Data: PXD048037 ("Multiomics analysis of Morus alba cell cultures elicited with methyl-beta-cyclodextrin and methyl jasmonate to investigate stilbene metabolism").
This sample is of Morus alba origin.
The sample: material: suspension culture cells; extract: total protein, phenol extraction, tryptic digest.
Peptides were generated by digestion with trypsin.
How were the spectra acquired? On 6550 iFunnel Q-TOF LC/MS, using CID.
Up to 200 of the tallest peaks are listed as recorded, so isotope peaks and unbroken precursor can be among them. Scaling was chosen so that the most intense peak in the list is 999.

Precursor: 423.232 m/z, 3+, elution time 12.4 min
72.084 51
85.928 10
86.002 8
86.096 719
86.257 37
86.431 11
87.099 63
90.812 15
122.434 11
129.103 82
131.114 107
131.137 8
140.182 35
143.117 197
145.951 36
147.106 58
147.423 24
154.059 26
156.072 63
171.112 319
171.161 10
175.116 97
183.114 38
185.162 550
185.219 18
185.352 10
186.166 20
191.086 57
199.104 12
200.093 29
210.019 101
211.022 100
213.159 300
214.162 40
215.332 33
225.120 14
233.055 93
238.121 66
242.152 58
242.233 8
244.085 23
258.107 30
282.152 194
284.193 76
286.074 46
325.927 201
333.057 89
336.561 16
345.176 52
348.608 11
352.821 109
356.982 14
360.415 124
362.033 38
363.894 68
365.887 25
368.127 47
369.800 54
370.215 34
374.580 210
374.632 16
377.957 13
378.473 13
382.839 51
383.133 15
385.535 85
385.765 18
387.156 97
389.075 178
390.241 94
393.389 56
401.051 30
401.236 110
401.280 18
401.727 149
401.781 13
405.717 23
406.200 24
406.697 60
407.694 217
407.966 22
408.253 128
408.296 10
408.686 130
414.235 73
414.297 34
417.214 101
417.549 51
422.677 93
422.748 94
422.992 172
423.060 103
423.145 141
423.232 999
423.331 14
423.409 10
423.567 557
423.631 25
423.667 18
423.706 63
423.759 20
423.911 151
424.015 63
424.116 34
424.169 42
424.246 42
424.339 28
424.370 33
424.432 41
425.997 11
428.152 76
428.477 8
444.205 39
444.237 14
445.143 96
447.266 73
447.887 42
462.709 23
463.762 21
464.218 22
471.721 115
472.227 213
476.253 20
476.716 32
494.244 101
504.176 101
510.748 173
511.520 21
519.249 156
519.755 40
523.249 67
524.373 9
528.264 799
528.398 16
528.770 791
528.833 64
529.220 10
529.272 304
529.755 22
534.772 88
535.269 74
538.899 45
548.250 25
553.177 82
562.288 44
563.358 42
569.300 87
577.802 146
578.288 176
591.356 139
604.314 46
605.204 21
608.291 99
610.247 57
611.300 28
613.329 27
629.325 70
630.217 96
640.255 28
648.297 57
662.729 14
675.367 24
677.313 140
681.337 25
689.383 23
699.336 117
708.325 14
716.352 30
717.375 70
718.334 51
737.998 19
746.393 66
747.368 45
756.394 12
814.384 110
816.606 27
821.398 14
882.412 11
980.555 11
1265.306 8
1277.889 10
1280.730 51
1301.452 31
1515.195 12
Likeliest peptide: LVLQHDDGSKR
Assignment confidence: 99%
Competing matches: none found
Elemental formula: C53H90N18O18 | Calculated mass: 1266.6680 Da | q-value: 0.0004
Peak assignments:
p+++	423.232
y9++	528.264
y9++ isotope	528.770
imm. L/I	86.096
p+++ isotope	423.567
a2	185.162
y9++ 2nd isotope	529.272
b2	213.159
y7++	407.694
y9-H2O++	519.249
y10++	577.802
y6	677.313
b5	591.356
y8++	471.721
y7	814.384
y1	175.116
y3	390.241
y10+++	385.535
y4	447.266
imm. L/I isotope	87.099
imm. V	72.084
y5	562.288
y9-H2O++ isotope	519.755
b2 isotope	214.162
y8-H2O++	462.709
a2 isotope	186.166
b7	821.398